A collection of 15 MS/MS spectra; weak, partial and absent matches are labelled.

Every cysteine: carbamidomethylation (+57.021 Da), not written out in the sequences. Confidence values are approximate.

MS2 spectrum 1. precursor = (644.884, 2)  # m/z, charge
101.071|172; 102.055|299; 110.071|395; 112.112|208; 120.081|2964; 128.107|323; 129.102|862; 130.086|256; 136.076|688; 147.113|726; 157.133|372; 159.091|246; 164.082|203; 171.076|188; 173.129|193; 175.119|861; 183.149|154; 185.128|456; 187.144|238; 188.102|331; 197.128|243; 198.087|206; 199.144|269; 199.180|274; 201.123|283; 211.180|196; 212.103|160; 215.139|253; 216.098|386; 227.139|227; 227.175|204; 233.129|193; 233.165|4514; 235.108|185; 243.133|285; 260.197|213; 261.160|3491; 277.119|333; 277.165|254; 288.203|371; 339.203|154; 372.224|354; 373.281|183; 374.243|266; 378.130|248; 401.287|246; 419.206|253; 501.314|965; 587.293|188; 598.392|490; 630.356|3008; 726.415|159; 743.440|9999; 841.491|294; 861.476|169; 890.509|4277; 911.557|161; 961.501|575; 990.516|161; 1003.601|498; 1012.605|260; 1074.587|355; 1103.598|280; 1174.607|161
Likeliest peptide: (+26)-HLTPVVLELGGK
Probability correct: 0.40
Precursor neutral mass: 1287.753 Da
Matched peaks: 261.16 (y3) | 129.10 (y1-H2O) | 147.11 (y1) | 110.07 (H immonium) | 102.06 (E immonium) | 374.24 (y4) | 1012.61 (y10) | 130.09 (y1-NH3) | 277.17 (b2) | 164.08 (b1) | 911.56 (y9)

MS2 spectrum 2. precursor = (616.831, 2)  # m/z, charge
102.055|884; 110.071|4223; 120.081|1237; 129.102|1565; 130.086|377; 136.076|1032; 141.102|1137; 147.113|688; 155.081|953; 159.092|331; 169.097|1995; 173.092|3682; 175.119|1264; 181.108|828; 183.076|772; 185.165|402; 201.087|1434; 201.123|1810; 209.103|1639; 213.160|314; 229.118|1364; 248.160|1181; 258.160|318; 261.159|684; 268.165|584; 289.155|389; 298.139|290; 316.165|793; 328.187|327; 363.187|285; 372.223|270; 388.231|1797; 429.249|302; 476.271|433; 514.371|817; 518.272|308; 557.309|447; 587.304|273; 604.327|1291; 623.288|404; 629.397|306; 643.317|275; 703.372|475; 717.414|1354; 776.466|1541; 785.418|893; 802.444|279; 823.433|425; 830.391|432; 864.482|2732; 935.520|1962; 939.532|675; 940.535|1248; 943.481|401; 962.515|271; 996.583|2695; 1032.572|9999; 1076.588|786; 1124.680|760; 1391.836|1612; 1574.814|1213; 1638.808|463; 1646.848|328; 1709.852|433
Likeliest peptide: (ac)-SAPAFIQLDTK
Probability correct: 0.85
Precursor neutral mass: 1231.647 Da
Matched peaks: 1032.57 (y9) | 173.09 (a2) | 864.48 (y7) | 169.10 (int AP) | 935.52 (y8) | 201.12 (int LD-CO) | 129.10 (y1-H2O) | 201.09 (b2) | 229.12 (int LD) | 717.41 (y6) | 604.33 (y5) | 120.08 (F immonium) | 248.16 (y2) | 141.10 (int AP-CO) | 102.06 (a1) | 316.17 (int PAF) | 183.08 (b2-H2O) | 147.11 (y1) | 261.16 (int FI) | 557.31 (int PAFIQ) | 476.27 (y4) | 130.09 (y1-NH3) | 429.25 (int PAFI) | 298.14 (b3) | 363.19 (y3) | 587.30 (y5-NH3)

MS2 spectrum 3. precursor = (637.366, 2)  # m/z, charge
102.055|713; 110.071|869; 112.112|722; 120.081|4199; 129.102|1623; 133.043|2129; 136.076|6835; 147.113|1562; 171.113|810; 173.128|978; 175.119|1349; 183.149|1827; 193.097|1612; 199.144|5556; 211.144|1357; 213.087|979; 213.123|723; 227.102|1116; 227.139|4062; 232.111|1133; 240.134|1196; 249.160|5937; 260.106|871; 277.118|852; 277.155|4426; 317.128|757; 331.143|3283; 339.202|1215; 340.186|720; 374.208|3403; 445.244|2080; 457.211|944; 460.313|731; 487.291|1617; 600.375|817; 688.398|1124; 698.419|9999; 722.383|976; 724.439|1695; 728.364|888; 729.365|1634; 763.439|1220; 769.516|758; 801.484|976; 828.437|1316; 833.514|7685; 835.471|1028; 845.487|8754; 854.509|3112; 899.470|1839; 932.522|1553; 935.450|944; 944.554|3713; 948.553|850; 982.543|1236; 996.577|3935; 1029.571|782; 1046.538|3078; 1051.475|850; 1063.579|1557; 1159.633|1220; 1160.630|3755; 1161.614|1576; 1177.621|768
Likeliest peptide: IYYPYLLISK via the M+1 peak
Probability correct: 0.99
Precursor neutral mass: 1272.717 Da (M+1 peak)
Matched peaks: 833.51 (y7) | 136.08 (Y immonium) | 249.16 (a2) | 277.16 (b2) | 996.58 (y8) | 1160.63 (y9 isotope) | 374.21 (int PYL) | 129.10 (y1-H2O) | 487.29 (int PYLL) | 147.11 (y1) | 1159.63 (y9) | 600.38 (int PYLLI) | 460.31 (y4)

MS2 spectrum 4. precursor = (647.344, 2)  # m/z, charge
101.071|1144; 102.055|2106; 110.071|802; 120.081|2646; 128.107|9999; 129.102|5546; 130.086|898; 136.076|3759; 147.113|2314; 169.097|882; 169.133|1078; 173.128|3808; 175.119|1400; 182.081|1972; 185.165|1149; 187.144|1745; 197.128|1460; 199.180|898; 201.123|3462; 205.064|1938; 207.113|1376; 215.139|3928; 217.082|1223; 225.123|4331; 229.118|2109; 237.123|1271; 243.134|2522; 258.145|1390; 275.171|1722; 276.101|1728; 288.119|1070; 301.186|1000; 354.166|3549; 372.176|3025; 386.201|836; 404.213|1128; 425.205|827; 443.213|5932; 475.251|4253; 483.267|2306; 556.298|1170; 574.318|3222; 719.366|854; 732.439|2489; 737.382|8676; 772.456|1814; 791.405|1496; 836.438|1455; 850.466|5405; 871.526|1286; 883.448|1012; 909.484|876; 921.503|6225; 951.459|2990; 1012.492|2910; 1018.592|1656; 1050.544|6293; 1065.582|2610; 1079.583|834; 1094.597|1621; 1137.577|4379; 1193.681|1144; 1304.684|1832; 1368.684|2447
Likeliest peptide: EIEAIIDYQAK via the M+1 peak
Probability correct: 0.95
Precursor neutral mass: 1292.673 Da (M+1 peak)
Matched peaks: 737.38 (y6) | 1050.54 (y9) | 921.50 (y8) | 443.21 (b4) | 129.10 (y1-H2O) | 850.47 (y7) | 225.12 (b2-H2O) | 215.14 (a2) | 136.08 (Y immonium) | 354.17 (b3-H2O) | 201.12 (y2-NH3) | 372.18 (b3) | 243.13 (b2) | 147.11 (y1) | 229.12 (int ID) | 102.06 (a1) | 556.30 (b5) | 101.07 (Q immonium) | 130.09 (y1-NH3) | 719.37 (y6-H2O) | 425.21 (b4-H2O)

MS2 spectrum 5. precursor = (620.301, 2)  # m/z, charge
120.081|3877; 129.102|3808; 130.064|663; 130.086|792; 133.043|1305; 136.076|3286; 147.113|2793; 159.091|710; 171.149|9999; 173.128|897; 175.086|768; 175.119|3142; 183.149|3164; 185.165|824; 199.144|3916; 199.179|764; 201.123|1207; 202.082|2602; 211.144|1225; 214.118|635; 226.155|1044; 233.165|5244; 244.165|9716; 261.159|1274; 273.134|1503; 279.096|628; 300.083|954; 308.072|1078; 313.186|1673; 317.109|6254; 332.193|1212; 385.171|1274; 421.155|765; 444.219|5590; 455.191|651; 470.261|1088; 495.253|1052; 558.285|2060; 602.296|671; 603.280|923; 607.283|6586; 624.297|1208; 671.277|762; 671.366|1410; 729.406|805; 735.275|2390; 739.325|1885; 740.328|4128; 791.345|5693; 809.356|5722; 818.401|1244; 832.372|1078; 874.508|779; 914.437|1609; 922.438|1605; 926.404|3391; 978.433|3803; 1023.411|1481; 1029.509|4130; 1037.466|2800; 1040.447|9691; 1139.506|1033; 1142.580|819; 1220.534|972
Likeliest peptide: FICM(ox)LGAADPK via the M+1 peak
Probability correct: 0.99
Precursor neutral mass: 1238.587 Da (M+1 peak)
Matched peaks: 244.17 (y2) | 809.36 (b7) | 791.35 (b7-H2O) | 233.17 (a2) | 120.08 (F immonium) | 129.10 (y1-H2O) | 978.43 (y9) | 147.11 (y1) | 558.29 (y6) | 313.19 (int LGAA) | 914.44 (y9-CH4SO) | 671.37 (y7) | 133.04 (C(cam) immonium) | 261.16 (b2) | 818.40 (y8) | 226.16 (y2-H2O) | 130.09 (y1-NH3) | 421.16 (int ICM(ox))

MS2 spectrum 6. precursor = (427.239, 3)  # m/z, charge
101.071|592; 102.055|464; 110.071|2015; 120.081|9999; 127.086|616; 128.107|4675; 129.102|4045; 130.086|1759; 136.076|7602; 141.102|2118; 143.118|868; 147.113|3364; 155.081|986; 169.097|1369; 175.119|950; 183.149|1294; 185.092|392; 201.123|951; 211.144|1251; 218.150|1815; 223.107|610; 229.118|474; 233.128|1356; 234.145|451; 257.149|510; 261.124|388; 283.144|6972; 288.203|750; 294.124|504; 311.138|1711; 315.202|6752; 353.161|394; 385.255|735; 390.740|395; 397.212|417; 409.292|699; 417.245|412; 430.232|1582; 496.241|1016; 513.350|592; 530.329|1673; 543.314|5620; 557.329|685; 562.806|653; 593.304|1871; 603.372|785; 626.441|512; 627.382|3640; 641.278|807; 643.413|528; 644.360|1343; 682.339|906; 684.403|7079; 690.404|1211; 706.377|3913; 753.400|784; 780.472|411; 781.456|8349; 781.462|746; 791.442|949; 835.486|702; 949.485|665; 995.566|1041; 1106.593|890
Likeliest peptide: (ac)-LESQHLAQIAK
Probability correct: 0.75
Precursor neutral mass: 1278.695 Da
Matched peaks: 128.11 (a1) | 129.10 (y1-H2O) | 147.11 (y1) | 110.07 (H immonium) | 218.15 (y2) | 130.09 (y1-NH3) | 530.33 (y5) | 995.57 (y9) | 201.12 (y2-NH3) | 1106.59 (y10-H2O) | 562.81 (y10++) | 101.07 (Q immonium) | 643.41 (y6) | 257.15 (a2) | 102.06 (E immonium) | 780.47 (y7) | 390.74 (y7++)

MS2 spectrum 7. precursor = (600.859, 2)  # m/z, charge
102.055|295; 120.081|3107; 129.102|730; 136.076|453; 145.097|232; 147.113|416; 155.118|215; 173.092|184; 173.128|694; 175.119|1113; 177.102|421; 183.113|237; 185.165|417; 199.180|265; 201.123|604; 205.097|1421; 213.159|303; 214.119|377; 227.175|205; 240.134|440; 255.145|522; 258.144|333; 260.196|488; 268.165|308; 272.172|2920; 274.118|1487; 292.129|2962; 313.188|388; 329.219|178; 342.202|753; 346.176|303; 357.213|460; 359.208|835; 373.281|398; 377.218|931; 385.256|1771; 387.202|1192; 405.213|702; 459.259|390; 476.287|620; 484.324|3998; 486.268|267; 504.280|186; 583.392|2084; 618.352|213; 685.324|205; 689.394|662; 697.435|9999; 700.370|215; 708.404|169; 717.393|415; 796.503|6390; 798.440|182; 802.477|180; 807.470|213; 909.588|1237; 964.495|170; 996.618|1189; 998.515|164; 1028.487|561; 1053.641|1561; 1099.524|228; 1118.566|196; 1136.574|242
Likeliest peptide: FGSLVNVVIPR
Probability correct: 0.99
Precursor neutral mass: 1199.703 Da
Matched peaks: 697.44 (y6) | 796.50 (y7) | 484.32 (y4) | 120.08 (F immonium) | 292.13 (b3) | 272.17 (y2) | 583.39 (y5) | 385.26 (y3) | 1053.64 (y10) | 274.12 (b3-H2O) | 205.10 (b2) | 909.59 (y8) | 387.20 (b4-H2O) | 996.62 (y9) | 175.12 (y1) | 377.22 (a4) | 405.21 (b4) | 173.13 (int SL-CO) | 689.39 (a7) | 476.29 (a5) | 201.12 (int SL) | 255.15 (y2-NH3) | 357.21 (int GSLV) | 240.13 (int GSL-H2O) | 177.10 (a2) | 185.17 (int LV-CO) | 717.39 (b7) | 313.19 (int VNV) | 214.12 (int VN) | 258.14 (int GSL) | 213.16 (int LV) | 486.27 (b5-H2O) | 183.11 (int SL-H2O) | 700.37 (b7-NH3) | 504.28 (b5)

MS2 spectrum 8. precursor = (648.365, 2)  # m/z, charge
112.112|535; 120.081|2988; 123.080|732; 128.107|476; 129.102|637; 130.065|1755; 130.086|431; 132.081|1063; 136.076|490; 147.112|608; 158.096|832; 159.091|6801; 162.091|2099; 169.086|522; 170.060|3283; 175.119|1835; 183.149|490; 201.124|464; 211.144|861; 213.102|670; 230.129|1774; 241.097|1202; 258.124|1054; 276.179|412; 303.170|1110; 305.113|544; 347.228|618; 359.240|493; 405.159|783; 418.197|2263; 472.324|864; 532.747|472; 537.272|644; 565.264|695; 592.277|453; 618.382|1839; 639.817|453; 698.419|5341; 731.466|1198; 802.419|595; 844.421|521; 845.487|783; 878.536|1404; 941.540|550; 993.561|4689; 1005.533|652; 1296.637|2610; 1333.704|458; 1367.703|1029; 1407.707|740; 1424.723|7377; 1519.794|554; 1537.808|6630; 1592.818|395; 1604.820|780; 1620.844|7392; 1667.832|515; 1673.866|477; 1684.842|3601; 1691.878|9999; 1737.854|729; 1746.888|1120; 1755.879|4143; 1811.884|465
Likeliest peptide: (+26)-LYDFLGTLSLK
Probability correct: 0.80
Precursor neutral mass: 1294.715 Da
Matched peaks: 993.56 (y9) | 120.08 (F immonium) | 418.20 (b3) | 618.38 (y6) | 878.54 (y8) | 731.47 (y7) | 303.17 (b2) | 565.26 (b4) | 537.27 (a4) | 129.10 (y1-H2O) | 347.23 (y3) | 147.11 (y1) | 112.11 (a1) | 136.08 (Y immonium) | 130.09 (y1-NH3)

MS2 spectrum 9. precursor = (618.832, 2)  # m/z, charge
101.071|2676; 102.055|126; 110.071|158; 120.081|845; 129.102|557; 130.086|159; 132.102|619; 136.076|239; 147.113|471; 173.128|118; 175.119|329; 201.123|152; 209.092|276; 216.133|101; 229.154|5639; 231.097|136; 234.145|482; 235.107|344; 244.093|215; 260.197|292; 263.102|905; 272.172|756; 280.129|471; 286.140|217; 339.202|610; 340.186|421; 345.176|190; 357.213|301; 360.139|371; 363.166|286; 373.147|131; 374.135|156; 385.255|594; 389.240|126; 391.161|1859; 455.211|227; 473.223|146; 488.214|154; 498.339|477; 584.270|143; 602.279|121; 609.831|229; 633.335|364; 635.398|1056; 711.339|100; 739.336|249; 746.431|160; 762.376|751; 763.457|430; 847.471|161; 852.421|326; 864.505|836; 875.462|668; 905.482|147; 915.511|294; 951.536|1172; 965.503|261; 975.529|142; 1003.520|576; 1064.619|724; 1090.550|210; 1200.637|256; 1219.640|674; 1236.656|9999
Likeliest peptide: GDLSTQHILPR
Probability correct: 0.90
Precursor neutral mass: 1235.649 Da
Matched peaks: 101.07 (Q immonium) | 951.54 (y8) | 635.40 (y5) | 864.51 (y7) | 272.17 (y2) | 1064.62 (y9) | 385.26 (y3) | 498.34 (y4) | 763.46 (y6) | 175.12 (y1) | 852.42 (b8) | 965.50 (b9) | 739.34 (b7) | 609.83 (prec-H2O++) | 286.14 (b3) | 847.47 (y7-NH3) | 746.43 (y6-NH3) | 110.07 (H immonium) | 584.27 (b6-H2O) | 602.28 (b6) | 711.34 (a7)

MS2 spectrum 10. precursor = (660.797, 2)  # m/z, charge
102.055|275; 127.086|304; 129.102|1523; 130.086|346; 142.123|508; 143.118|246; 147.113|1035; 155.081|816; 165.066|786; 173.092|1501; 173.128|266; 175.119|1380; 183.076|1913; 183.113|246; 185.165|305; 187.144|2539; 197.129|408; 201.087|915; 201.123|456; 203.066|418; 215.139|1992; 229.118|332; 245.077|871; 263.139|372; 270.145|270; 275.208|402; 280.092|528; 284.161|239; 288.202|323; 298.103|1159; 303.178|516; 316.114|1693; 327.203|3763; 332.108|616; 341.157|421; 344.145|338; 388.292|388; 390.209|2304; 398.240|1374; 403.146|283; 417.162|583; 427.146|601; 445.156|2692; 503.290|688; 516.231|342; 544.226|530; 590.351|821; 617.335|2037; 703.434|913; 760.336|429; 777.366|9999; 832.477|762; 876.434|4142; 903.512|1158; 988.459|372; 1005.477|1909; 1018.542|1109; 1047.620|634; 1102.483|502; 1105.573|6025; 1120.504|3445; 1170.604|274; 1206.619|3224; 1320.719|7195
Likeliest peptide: (ac)-ASDEVCNLSQR
Probability correct: 0.80
Precursor neutral mass: 1319.579 Da
Matched peaks: 777.37 (y6) | 876.43 (y7) | 1120.50 (y9) | 445.16 (b4) | 390.21 (y3) | 617.34 (y5) | 183.08 (b2-H2O) | 1005.48 (y8) | 316.11 (b3) | 173.09 (a2) | 175.12 (y1) | 298.10 (b3-H2O) | 201.09 (b2) | 245.08 (int DE) | 503.29 (y4) | 332.11 (int SDE) | 427.15 (b4-H2O) | 417.16 (a4) | 544.23 (b5) | 303.18 (y2) | 201.12 (int LS) | 760.34 (y6-NH3) | 203.07 (int SD) | 988.46 (y8-NH3) | 516.23 (a5) | 344.15 (int DEV) | 229.12 (int EV) | 102.06 (E immonium) | 173.13 (int LS-CO) | 183.11 (int LS-H2O)

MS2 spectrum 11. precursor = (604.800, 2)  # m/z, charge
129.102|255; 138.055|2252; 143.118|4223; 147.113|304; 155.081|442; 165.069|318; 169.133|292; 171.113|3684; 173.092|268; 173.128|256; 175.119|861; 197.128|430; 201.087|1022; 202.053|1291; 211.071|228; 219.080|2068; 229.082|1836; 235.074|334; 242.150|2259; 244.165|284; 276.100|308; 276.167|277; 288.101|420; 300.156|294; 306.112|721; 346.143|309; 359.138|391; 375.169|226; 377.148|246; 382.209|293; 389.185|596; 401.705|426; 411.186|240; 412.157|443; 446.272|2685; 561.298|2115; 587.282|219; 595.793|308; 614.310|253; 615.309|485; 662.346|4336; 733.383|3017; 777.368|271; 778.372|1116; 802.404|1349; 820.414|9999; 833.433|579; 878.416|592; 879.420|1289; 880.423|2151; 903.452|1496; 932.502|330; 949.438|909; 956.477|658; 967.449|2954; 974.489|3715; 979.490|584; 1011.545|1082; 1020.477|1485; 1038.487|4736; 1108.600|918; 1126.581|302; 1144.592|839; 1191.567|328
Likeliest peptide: unknown
Precursor neutral mass: 1207.585 Da

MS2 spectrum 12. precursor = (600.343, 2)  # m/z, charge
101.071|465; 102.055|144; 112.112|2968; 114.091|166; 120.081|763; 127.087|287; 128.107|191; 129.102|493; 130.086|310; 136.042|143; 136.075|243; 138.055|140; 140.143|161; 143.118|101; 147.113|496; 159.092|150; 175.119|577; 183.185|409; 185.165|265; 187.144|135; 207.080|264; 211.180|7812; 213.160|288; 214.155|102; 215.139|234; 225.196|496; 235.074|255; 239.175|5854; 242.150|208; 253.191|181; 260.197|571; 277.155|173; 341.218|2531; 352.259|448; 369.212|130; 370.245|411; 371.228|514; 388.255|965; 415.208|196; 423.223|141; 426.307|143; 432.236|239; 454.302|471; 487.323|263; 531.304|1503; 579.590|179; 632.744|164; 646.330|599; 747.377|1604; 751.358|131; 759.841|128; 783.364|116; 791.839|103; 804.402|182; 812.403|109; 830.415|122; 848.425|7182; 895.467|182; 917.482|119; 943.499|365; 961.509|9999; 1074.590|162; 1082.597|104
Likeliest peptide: (+26)-VLITTDVWAR
Probability correct: 0.85
Precursor neutral mass: 1198.671 Da
Matched peaks: 961.51 (y8) | 211.18 (a2) | 848.43 (y7) | 239.18 (b2) | 747.38 (y6) | 531.30 (y4) | 646.33 (y5) | 175.12 (y1) | 352.26 (b3) | 943.50 (y8-H2O) | 432.24 (y3) | 215.14 (int IT) | 415.21 (y3-NH3) | 1074.59 (y9) | 159.09 (W immonium) | 187.14 (int IT-CO) | 830.42 (y7-H2O)

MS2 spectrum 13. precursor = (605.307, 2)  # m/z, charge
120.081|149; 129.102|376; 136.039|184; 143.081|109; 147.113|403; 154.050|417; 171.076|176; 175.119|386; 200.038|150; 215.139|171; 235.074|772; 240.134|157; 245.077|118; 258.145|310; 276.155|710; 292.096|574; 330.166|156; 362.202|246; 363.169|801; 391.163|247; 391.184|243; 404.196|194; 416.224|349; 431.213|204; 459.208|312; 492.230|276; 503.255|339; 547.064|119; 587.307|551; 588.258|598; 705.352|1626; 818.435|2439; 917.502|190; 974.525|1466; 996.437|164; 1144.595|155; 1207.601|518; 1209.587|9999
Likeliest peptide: SM(ox)GVITTSPSGR via the M+1 peak
Probability correct: 0.90
Precursor neutral mass: 1208.599 Da (M+1 peak)
Matched peaks: 818.44 (y8) | 705.35 (y7) | 974.53 (y10) | 363.17 (a4) | 235.07 (b2) | 292.10 (b3) | 175.12 (y1) | 416.22 (y4) | 503.26 (y5) | 391.16 (b4) | 917.50 (y9) | 171.08 (b2-CH4SO)

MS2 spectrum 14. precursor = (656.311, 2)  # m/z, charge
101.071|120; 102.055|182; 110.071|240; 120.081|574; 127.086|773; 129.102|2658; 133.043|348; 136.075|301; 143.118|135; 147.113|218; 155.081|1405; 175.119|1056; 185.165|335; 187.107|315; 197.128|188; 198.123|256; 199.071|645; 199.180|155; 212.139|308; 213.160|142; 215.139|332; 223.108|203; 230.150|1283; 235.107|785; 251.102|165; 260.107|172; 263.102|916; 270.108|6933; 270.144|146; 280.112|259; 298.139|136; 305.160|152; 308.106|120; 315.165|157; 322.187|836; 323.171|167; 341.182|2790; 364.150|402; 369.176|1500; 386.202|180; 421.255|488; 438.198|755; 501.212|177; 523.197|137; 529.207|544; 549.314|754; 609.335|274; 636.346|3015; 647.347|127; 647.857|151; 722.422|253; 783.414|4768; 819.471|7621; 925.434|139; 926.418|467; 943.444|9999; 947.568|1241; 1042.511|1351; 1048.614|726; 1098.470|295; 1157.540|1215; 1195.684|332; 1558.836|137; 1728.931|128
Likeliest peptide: (+26)-AGDVCFSQVFR
Probability correct: 0.90
Precursor neutral mass: 1310.607 Da
Matched peaks: 943.44 (y7) | 270.11 (b3) | 783.41 (y6) | 636.35 (y5) | 341.18 (a4) | 369.18 (b4) | 155.08 (b2) | 1042.51 (y8) | 1157.54 (y9) | 175.12 (y1) | 322.19 (y2) | 235.11 (int FS) | 127.09 (a2) | 549.31 (y4) | 120.08 (F immonium) | 529.21 (b5) | 421.26 (y3) | 926.42 (y7-NH3) | 133.04 (C(cam) immonium) | 280.11 (int CF-CO) | 501.21 (a5) | 260.11 (int VC) | 315.17 (int SQV) | 305.16 (y2-NH3) | 925.43 (y7-H2O) | 523.20 (int CFSQ) | 308.11 (int CF) | 101.07 (Q immonium)

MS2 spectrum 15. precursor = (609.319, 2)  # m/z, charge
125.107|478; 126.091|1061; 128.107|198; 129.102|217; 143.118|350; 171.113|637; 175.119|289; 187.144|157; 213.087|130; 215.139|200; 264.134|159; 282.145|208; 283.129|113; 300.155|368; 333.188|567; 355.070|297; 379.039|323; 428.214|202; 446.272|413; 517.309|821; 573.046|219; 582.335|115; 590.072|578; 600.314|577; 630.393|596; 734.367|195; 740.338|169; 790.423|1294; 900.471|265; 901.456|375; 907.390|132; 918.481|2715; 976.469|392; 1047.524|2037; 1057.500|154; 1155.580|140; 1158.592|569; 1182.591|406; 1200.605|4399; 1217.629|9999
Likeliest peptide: (ac)-KEQCLALGTR
Probability correct: 0.90
Precursor neutral mass: 1216.623 Da
Matched peaks: 1217.63 (prec) | 918.48 (y8) | 1047.52 (y9) | 790.42 (y7) | 517.31 (y5) | 171.11 (b1) | 630.39 (y6) | 600.31 (prec-H2O++) | 333.19 (y3) | 446.27 (y4) | 901.46 (y8-NH3) | 300.16 (b2) | 143.12 (a1) | 175.12 (y1) | 900.47 (y8-H2O) | 282.15 (b2-H2O) | 428.21 (b3) | 283.13 (b2-NH3)

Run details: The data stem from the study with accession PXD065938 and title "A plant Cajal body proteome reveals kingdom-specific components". The specimen is from Nicotiana benthamiana. The study isolates plant Cajal bodies from Nicotiana benthamiana leaves by fluorescence-activated nuclei and particle sorting of coilin-GFP-labelled particles and profiles them by label-free proteomics against nuclear input and negative-control samples. TurboID proximity labelling with Cajal body proteins as baits, against free TurboID, complements the isolated proteome. The deposited runs are search-engine peak list partitions, each pooling spectra from all samples of one experiment. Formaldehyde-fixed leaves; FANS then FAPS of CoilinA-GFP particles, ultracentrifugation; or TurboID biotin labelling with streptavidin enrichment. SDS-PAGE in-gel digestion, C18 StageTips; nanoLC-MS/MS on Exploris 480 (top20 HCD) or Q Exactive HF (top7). The protease used was trypsin. Fragment peaks have been charge-reduced to 1+ wherever their charge could be determined.